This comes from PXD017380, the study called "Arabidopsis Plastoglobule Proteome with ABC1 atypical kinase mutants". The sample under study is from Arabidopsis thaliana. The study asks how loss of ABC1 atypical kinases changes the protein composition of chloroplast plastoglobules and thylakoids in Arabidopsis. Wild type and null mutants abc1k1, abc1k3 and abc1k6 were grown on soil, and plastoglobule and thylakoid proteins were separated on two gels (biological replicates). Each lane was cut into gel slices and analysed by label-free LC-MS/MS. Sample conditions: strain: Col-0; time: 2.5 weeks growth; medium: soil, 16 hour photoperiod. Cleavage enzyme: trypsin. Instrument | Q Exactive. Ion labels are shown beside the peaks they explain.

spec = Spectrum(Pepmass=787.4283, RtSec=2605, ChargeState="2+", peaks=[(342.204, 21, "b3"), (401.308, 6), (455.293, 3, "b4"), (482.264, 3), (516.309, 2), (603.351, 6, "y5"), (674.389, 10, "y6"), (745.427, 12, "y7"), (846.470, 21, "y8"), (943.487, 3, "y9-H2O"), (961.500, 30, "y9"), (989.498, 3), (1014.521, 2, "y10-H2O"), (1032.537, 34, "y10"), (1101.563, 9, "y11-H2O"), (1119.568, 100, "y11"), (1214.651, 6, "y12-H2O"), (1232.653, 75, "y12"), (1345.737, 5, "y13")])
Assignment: DLILSADTAASDLIR
Est. probability: 99%
Elemental formula: C67H116N18O25; Monoisotopic mass: 1572.8359 Da; Error: +3.9 ppm; Matched intensity: 96%; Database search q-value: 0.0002; Precursor neutral mass: 1572.842 Da; Order not fixed by the main ion series: D1-L2, S11-R15